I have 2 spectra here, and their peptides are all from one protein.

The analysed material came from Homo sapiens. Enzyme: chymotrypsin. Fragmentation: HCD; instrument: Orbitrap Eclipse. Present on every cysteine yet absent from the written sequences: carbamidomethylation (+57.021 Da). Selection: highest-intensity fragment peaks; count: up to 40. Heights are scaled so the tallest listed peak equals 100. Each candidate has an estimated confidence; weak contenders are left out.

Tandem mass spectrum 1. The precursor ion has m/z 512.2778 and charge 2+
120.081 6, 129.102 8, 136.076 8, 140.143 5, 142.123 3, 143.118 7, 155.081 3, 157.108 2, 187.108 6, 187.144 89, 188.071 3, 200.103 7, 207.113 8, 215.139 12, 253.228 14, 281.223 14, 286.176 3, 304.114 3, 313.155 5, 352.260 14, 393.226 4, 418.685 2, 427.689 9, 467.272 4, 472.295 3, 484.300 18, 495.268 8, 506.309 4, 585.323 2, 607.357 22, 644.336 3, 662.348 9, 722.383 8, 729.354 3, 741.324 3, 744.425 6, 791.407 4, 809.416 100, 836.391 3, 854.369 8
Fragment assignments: 120.081: imm(F) | 187.144: a2 | 215.139: b2 | 286.176: TIA internal | 304.114: SDT internal | 393.226: y3 | 506.309: y4 | 607.357: y5 | 722.383: y6 | 791.407: y7-H2O | 809.416: y7
Peptide: TISDTIARF
P(correct): 0.99

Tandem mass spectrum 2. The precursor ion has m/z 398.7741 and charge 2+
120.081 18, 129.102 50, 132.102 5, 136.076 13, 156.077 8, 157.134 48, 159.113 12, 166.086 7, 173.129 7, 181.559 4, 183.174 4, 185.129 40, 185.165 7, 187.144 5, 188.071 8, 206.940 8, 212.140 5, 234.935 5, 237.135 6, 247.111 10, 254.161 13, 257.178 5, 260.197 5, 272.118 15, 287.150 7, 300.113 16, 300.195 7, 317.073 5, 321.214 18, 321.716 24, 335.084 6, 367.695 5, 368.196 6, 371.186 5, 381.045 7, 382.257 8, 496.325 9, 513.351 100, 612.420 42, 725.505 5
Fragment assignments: 132.102: y1 | 157.134: a2 | 185.129: b2 | 254.161: PR internal | 257.178: y4 2+ | 260.197: y2 | 382.257: PRK internal | 496.325: y4-NH3 | 513.351: y4 | 612.420: y5 | 725.505: y6
Peptide: ALVPRKL
P(correct): 0.99

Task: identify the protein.
Leucine--tRNA ligase, mitochondrial (LARS2, Q15031).

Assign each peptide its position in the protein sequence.
TISDTIARF (106-114), ALVPRKL (804-810).

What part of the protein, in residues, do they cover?
Coverage: 16 of 903 residues, 2%.